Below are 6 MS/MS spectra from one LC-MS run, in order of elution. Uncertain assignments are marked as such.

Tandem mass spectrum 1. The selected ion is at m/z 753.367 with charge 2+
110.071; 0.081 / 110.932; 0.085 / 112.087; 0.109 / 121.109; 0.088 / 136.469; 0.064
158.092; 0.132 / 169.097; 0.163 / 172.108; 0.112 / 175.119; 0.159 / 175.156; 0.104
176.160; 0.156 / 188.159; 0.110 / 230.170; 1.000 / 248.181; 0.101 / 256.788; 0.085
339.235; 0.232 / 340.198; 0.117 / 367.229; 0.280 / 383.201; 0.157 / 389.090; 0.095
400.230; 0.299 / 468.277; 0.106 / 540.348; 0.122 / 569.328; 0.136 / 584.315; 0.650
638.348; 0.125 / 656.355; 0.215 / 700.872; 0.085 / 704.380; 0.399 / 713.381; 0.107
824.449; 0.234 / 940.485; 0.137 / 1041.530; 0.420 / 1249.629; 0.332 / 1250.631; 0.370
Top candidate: [TMT6plex]-HTTSVS[Phospho]PSPAGR
Confidence: secure
Peaks accounted for:
110.071; 0.081 H immonium / 110.932; 0.085 n/a / 112.087; 0.109 R-NH3 immonium / 121.109; 0.088 n/a / 136.469; 0.064 n/a
158.092; 0.132 y1-NH3 / 169.097; 0.163 int. PA / 172.108; 0.112 n/a / 175.119; 0.159 y1 / 175.156; 0.104 n/a
176.160; 0.156 n/a / 188.159; 0.110 n/a / 230.170; 1.000 cleaved tag / 248.181; 0.101 n/a / 256.788; 0.085 n/a
339.235; 0.232 a1 / 340.198; 0.117 n/a / 367.229; 0.280 b1 / 383.201; 0.157 y4-NH3 / 389.090; 0.095 n/a
400.230; 0.299 y4 / 468.277; 0.106 b2 / 540.348; 0.122 n/a / 569.328; 0.136 b3 / 584.315; 0.650 y6
638.348; 0.125 b4-H2O / 656.355; 0.215 b4 / 700.872; 0.085 n/a / 704.380; 0.399 precursor-H3PO4^2+ / 713.381; 0.107 n/a
824.449; 0.234 b6-H3PO4 / 940.485; 0.137 y10-H3PO4 / 1041.530; 0.420 y11-H3PO4 / 1249.629; 0.332 n/a / 1250.631; 0.370 n/a

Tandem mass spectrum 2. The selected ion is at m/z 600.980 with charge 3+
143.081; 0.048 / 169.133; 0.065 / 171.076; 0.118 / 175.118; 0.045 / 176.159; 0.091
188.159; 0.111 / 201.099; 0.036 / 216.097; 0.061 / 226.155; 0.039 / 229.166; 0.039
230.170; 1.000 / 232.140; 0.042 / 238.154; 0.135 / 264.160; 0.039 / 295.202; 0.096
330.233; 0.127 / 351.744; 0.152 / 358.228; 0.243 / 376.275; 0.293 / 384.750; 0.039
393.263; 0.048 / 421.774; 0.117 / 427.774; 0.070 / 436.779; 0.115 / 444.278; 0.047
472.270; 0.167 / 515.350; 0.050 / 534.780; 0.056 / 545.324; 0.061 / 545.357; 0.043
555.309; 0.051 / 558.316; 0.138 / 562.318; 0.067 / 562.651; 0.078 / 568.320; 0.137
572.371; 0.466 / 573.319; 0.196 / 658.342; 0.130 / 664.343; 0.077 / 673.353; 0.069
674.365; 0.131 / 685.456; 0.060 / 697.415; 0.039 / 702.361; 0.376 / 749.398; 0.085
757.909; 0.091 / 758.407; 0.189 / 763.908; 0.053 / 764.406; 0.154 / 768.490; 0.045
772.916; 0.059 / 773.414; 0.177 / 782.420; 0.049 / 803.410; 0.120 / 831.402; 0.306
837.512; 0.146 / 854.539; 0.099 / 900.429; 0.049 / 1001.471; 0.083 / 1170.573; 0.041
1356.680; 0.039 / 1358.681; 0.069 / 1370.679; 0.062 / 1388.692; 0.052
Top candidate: [TMT6plex]-QNTEEST[Phospho]IGRK[TMT6plex]
Confidence: favoured
Runners-up: [TMT6plex]-QNTEES[Phospho]TIGRK[TMT6plex] (outside chance)
Positional isomers that this scan does not fully resolve.
Peaks accounted for for the leading candidate:
143.081; 0.048 n/a / 169.133; 0.065 n/a / 171.076; 0.118 n/a / 175.118; 0.045 n/a / 176.159; 0.091 n/a
188.159; 0.111 n/a / 201.099; 0.036 n/a / 216.097; 0.061 int. NT / 226.155; 0.039 n/a / 229.166; 0.039 n/a
230.170; 1.000 cleaved tag / 232.140; 0.042 n/a / 238.154; 0.135 n/a / 264.160; 0.039 n/a / 295.202; 0.096 y3^2+
330.233; 0.127 a1 / 351.744; 0.152 y4^2+ / 358.228; 0.243 b1 / 376.275; 0.293 y1 / 384.750; 0.039 n/a
393.263; 0.048 y5-H3PO4^2+ / 421.774; 0.117 n/a / 427.774; 0.070 n/a / 436.779; 0.115 y6-H3PO4^2+ / 444.278; 0.047 a2
472.270; 0.167 b2 / 515.350; 0.050 y2-NH3 / 534.780; 0.056 n/a / 545.324; 0.061 a3 / 545.357; 0.043 n/a
555.309; 0.051 b3-H2O / 558.316; 0.138 n/a / 562.318; 0.067 n/a / 562.651; 0.078 n/a / 568.320; 0.137 precursor-H3PO4^3+
572.371; 0.466 y3-NH3 / 573.319; 0.196 b3 / 658.342; 0.130 n/a / 664.343; 0.077 b10-H3PO4^2+ / 673.353; 0.069 n/a
674.365; 0.131 a4 / 685.456; 0.060 y4-NH3 / 697.415; 0.039 n/a / 702.361; 0.376 b4 / 749.398; 0.085 n/a
757.909; 0.091 n/a / 758.407; 0.189 n/a / 763.908; 0.053 n/a / 764.406; 0.154 n/a / 768.490; 0.045 n/a
772.916; 0.059 n/a / 773.414; 0.177 n/a / 782.420; 0.049 n/a / 803.410; 0.120 a5 / 831.402; 0.306 b5
837.512; 0.146 n/a / 854.539; 0.099 n/a / 900.429; 0.049 b6-H2O / 1001.471; 0.083 b7-H3PO4 / 1170.573; 0.041 n/a
1356.680; 0.039 n/a / 1358.681; 0.069 n/a / 1370.679; 0.062 n/a / 1388.692; 0.052 n/a

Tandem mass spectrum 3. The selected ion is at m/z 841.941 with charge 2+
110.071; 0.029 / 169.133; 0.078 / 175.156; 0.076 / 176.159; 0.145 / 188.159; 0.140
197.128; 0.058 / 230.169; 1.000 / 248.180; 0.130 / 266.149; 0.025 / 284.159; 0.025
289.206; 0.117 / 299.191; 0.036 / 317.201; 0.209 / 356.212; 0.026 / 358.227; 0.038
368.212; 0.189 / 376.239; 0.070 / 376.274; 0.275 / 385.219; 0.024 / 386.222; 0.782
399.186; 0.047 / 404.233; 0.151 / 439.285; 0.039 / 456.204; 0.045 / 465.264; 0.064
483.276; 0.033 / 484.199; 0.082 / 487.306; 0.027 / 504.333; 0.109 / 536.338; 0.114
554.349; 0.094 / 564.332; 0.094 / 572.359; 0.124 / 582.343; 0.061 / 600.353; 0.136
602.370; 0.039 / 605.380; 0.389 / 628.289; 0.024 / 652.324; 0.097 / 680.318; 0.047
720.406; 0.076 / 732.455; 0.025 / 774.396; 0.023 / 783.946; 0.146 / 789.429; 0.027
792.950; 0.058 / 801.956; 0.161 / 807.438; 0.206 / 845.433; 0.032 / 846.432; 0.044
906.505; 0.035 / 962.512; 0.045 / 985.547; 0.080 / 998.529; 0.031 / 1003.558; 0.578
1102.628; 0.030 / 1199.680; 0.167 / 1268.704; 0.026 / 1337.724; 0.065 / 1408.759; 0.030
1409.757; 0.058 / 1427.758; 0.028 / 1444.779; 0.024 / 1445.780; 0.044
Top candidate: [TMT6plex]-SS[Phospho]PVPVSDTQK[TMT6plex]
Confidence: secure
Peaks accounted for:
110.071; 0.029 n/a / 169.133; 0.078 int. PV-CO / 175.156; 0.076 n/a / 176.159; 0.145 n/a / 188.159; 0.140 n/a
197.128; 0.058 int. PV / 230.169; 1.000 cleaved tag / 248.180; 0.130 n/a / 266.149; 0.025 int. PVS-H2O / 284.159; 0.025 int. PVS
289.206; 0.117 a1 / 299.191; 0.036 n/a / 317.201; 0.209 b1 / 356.212; 0.026 n/a / 358.227; 0.038 n/a
368.212; 0.189 n/a / 376.239; 0.070 n/a / 376.274; 0.275 y1 / 385.219; 0.024 n/a / 386.222; 0.782 b2-H3PO4
399.186; 0.047 int. PVSD / 404.233; 0.151 n/a / 439.285; 0.039 n/a / 456.204; 0.045 a2 / 465.264; 0.064 n/a
483.276; 0.033 b3-H3PO4 / 484.199; 0.082 b2 / 487.306; 0.027 y2-NH3 / 504.333; 0.109 y2 / 536.338; 0.114 n/a
554.349; 0.094 n/a / 564.332; 0.094 n/a / 572.359; 0.124 n/a / 582.343; 0.061 b4-H3PO4 / 600.353; 0.136 n/a
602.370; 0.039 n/a / 605.380; 0.389 y3 / 628.289; 0.024 int. PVSDTQ / 652.324; 0.097 a4 / 680.318; 0.047 b4
720.406; 0.076 y4 / 732.455; 0.025 n/a / 774.396; 0.023 n/a / 783.946; 0.146 n/a / 789.429; 0.027 y5-H2O
792.950; 0.058 precursor-H3PO4^2+ / 801.956; 0.161 n/a / 807.438; 0.206 y5 / 845.433; 0.032 n/a / 846.432; 0.044 n/a
906.505; 0.035 y6 / 962.512; 0.045 n/a / 985.547; 0.080 y7-H2O / 998.529; 0.031 n/a / 1003.558; 0.578 y7
1102.628; 0.030 y8 / 1199.680; 0.167 y9 / 1268.704; 0.026 y10-H3PO4 / 1337.724; 0.065 n/a / 1408.759; 0.030 n/a
1409.757; 0.058 n/a / 1427.758; 0.028 n/a / 1444.779; 0.024 n/a / 1445.780; 0.044 n/a

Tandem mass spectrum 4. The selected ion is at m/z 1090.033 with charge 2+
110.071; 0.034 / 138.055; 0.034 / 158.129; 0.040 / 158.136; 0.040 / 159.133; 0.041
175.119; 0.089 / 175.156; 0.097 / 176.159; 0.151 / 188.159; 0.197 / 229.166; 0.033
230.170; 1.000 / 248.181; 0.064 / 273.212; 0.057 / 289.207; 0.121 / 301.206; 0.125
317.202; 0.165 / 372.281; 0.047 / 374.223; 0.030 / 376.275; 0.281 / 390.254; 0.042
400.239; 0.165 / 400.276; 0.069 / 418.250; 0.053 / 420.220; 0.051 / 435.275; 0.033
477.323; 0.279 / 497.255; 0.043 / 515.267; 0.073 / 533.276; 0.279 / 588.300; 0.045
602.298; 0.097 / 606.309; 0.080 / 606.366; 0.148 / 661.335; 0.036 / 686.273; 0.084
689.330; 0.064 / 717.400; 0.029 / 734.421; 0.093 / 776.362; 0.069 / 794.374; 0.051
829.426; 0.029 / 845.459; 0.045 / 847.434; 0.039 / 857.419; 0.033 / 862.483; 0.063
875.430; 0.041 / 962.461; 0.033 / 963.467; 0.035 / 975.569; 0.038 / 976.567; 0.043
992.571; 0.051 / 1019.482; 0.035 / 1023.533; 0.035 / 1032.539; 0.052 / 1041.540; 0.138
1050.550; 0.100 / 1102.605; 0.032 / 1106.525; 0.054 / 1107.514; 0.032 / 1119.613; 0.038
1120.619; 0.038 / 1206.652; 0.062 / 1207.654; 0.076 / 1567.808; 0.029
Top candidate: [TMT6plex]-STDS[Phospho]SSVSGSLQQETK[TMT6plex]
Confidence: uncertain
Runners-up: [TMT6plex]-STDSS[Phospho]SVSGSLQQETK[TMT6plex] (outside chance); [TMT6plex]-STDSSS[Phospho]VSGSLQQETK[TMT6plex] (outside chance)
Positional isomers that this scan does not fully resolve.
Peaks accounted for for the leading candidate:
110.071; 0.034 n/a / 138.055; 0.034 n/a / 158.129; 0.040 n/a / 158.136; 0.040 n/a / 159.133; 0.041 n/a
175.119; 0.089 n/a / 175.156; 0.097 n/a / 176.159; 0.151 n/a / 188.159; 0.197 n/a / 229.166; 0.033 n/a
230.170; 1.000 cleaved tag / 248.181; 0.064 n/a / 273.212; 0.057 n/a / 289.207; 0.121 a1 / 301.206; 0.125 n/a
317.202; 0.165 b1 / 372.281; 0.047 n/a / 374.223; 0.030 n/a / 376.275; 0.281 y1 / 390.254; 0.042 a2
400.239; 0.165 b2-H2O / 400.276; 0.069 n/a / 418.250; 0.053 b2 / 420.220; 0.051 n/a / 435.275; 0.033 n/a
477.323; 0.279 y2 / 497.255; 0.043 n/a / 515.267; 0.073 b3-H2O / 533.276; 0.279 b3 / 588.300; 0.045 n/a
602.298; 0.097 b4-H3PO4 / 606.309; 0.080 n/a / 606.366; 0.148 y3 / 661.335; 0.036 n/a / 686.273; 0.084 n/a
689.330; 0.064 b5-H3PO4 / 717.400; 0.029 y4-NH3 / 734.421; 0.093 y4 / 776.362; 0.069 b6-H3PO4 / 794.374; 0.051 n/a
829.426; 0.029 n/a / 845.459; 0.045 y5-NH3 / 847.434; 0.039 n/a / 857.419; 0.033 n/a / 862.483; 0.063 y5
875.430; 0.041 b7-H3PO4 / 962.461; 0.033 b8-H3PO4 / 963.467; 0.035 b8-H3PO4 isotope / 975.569; 0.038 y6 / 976.567; 0.043 y6 isotope
992.571; 0.051 n/a / 1019.482; 0.035 b9-H3PO4 / 1023.533; 0.035 n/a / 1032.539; 0.052 n/a / 1041.540; 0.138 n/a
1050.550; 0.100 n/a / 1102.605; 0.032 n/a / 1106.525; 0.054 b10-H3PO4 / 1107.514; 0.032 n/a / 1119.613; 0.038 y8
1120.619; 0.038 y8 isotope / 1206.652; 0.062 y9 / 1207.654; 0.076 y9 isotope / 1567.808; 0.029 n/a

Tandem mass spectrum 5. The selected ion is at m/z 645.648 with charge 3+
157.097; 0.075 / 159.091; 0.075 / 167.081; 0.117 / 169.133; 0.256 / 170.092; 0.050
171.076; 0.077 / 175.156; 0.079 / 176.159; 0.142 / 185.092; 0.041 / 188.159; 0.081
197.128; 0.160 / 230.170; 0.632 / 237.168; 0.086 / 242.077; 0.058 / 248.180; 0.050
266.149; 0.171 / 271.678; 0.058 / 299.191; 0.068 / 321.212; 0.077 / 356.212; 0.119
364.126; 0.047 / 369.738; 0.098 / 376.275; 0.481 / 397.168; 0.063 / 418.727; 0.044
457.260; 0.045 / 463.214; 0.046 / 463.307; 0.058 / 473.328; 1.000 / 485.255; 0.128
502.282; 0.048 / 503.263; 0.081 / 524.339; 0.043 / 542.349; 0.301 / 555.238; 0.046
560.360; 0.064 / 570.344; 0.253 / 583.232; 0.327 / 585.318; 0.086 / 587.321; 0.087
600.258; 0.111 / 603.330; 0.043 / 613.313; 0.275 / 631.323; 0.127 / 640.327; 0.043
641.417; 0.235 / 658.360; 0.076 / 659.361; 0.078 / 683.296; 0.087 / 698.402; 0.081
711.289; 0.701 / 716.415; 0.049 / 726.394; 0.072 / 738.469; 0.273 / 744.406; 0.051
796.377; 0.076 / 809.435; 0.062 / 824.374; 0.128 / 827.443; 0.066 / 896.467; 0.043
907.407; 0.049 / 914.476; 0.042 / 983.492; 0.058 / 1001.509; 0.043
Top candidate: [TMT6plex]-S[Phospho]GEQITSSPVS[Phospho]PK[TMT6plex]
Confidence: secure
Peaks accounted for:
157.097; 0.075 int. SP-CO / 159.091; 0.075 n/a / 167.081; 0.117 int. SP-H2O / 169.133; 0.256 int. PV-CO / 170.092; 0.050 n/a
171.076; 0.077 n/a / 175.156; 0.079 n/a / 176.159; 0.142 n/a / 185.092; 0.041 int. SP / 188.159; 0.081 n/a
197.128; 0.160 int. PV / 230.170; 0.632 cleaved tag / 237.168; 0.086 y2^2+ / 242.077; 0.058 n/a / 248.180; 0.050 n/a
266.149; 0.171 n/a / 271.678; 0.058 y3-H3PO4^2+ / 299.191; 0.068 n/a / 321.212; 0.077 y4-H3PO4^2+ / 356.212; 0.119 b2-H3PO4
364.126; 0.047 int. PVS[Phospho] / 369.738; 0.098 y5-H3PO4^2+ / 376.275; 0.481 y1 / 397.168; 0.063 b1 / 418.727; 0.044 y5^2+
457.260; 0.045 n/a / 463.214; 0.046 n/a / 463.307; 0.058 n/a / 473.328; 1.000 y2 / 485.255; 0.128 b3-H3PO4
502.282; 0.048 n/a / 503.263; 0.081 n/a / 524.339; 0.043 n/a / 542.349; 0.301 y3-H3PO4 / 555.238; 0.046 a3
560.360; 0.064 n/a / 570.344; 0.253 n/a / 583.232; 0.327 b3 / 585.318; 0.086 n/a / 587.321; 0.087 n/a
600.258; 0.111 n/a / 603.330; 0.043 n/a / 613.313; 0.275 b4-H3PO4 / 631.323; 0.127 n/a / 640.327; 0.043 y3
641.417; 0.235 y4-H3PO4 / 658.360; 0.076 n/a / 659.361; 0.078 n/a / 683.296; 0.087 a4 / 698.402; 0.081 n/a
711.289; 0.701 b4 / 716.415; 0.049 n/a / 726.394; 0.072 b5-H3PO4 / 738.469; 0.273 y5-H3PO4 / 744.406; 0.051 n/a
796.377; 0.076 a5 / 809.435; 0.062 n/a / 824.374; 0.128 b5 / 827.443; 0.066 b6-H3PO4 / 896.467; 0.043 n/a
907.407; 0.049 b6-H2O / 914.476; 0.042 b7-H3PO4 / 983.492; 0.058 n/a / 1001.509; 0.043 b8-H3PO4

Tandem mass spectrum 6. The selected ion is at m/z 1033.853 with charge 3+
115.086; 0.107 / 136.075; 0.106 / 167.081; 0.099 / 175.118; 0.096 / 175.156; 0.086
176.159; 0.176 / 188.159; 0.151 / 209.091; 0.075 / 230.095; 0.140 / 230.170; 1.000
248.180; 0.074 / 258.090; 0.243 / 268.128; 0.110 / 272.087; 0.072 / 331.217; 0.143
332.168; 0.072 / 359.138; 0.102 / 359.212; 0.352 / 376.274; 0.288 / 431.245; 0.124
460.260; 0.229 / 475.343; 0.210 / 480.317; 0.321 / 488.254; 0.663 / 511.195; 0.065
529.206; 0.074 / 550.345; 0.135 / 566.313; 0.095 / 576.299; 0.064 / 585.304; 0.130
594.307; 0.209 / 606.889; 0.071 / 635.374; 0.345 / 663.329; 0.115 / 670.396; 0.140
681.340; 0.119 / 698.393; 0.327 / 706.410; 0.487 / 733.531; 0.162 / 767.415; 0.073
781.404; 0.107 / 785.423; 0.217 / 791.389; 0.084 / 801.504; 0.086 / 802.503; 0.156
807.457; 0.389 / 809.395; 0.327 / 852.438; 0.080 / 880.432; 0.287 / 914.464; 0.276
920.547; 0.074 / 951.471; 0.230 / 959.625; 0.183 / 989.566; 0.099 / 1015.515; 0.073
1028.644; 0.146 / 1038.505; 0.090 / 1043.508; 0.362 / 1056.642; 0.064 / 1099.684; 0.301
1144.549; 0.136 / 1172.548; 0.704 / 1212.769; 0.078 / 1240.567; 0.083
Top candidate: [TMT6plex]-EEPLSEEEPC[Carbamidomethyl]TSTAIAS[Phospho]PEK[TMT6plex]K[TMT6plex]
Confidence: secure
Peaks accounted for:
115.086; 0.107 n/a / 136.075; 0.106 n/a / 167.081; 0.099 n/a / 175.118; 0.096 n/a / 175.156; 0.086 n/a
176.159; 0.176 n/a / 188.159; 0.151 n/a / 209.091; 0.075 n/a / 230.095; 0.140 int. PC[Carbamidomethyl]-CO / 230.170; 1.000 cleaved tag
248.180; 0.074 n/a / 258.090; 0.243 int. PC[Carbamidomethyl] / 268.128; 0.110 n/a / 272.087; 0.072 n/a / 331.217; 0.143 a1
332.168; 0.072 n/a / 359.138; 0.102 int. PC[Carbamidomethyl]T / 359.212; 0.352 b1 / 376.274; 0.288 y1 / 431.245; 0.124 n/a
460.260; 0.229 a2 / 475.343; 0.210 n/a / 480.317; 0.321 y4^2+ / 488.254; 0.663 b2 / 511.195; 0.065 n/a
529.206; 0.074 n/a / 550.345; 0.135 y6-H3PO4^2+ / 566.313; 0.095 n/a / 576.299; 0.064 n/a / 585.304; 0.130 b3
594.307; 0.209 n/a / 606.889; 0.071 y7-H3PO4^2+ / 635.374; 0.345 n/a / 663.329; 0.115 n/a / 670.396; 0.140 a4
681.340; 0.119 n/a / 698.393; 0.327 b4 / 706.410; 0.487 n/a / 733.531; 0.162 y2 / 767.415; 0.073 b5-H2O
781.404; 0.107 n/a / 785.423; 0.217 b5 / 791.389; 0.084 n/a / 801.504; 0.086 n/a / 802.503; 0.156 n/a
807.457; 0.389 n/a / 809.395; 0.327 n/a / 852.438; 0.080 n/a / 880.432; 0.287 n/a / 914.464; 0.276 b6
920.547; 0.074 n/a / 951.471; 0.230 n/a / 959.625; 0.183 y4 / 989.566; 0.099 n/a / 1015.515; 0.073 a7
1028.644; 0.146 y5-H3PO4 / 1038.505; 0.090 n/a / 1043.508; 0.362 b7 / 1056.642; 0.064 n/a / 1099.684; 0.301 y6-H3PO4
1144.549; 0.136 a8 / 1172.548; 0.704 b8 / 1212.769; 0.078 y7-H3PO4 / 1240.567; 0.083 n/a

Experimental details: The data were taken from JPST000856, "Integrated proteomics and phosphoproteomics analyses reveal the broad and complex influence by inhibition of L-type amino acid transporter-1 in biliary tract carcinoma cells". Taxonomy: Homo sapiens. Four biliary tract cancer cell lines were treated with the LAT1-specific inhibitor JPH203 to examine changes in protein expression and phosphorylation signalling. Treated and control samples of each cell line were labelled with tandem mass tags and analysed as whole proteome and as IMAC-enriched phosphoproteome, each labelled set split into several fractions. Sample conditions: strain: KKU-100; material: biliary tract cancer cells; extract: IMAC phosphopeptide enrichment. Enzymatic digestion was performed using trypsin. Instrument = Q Exactive.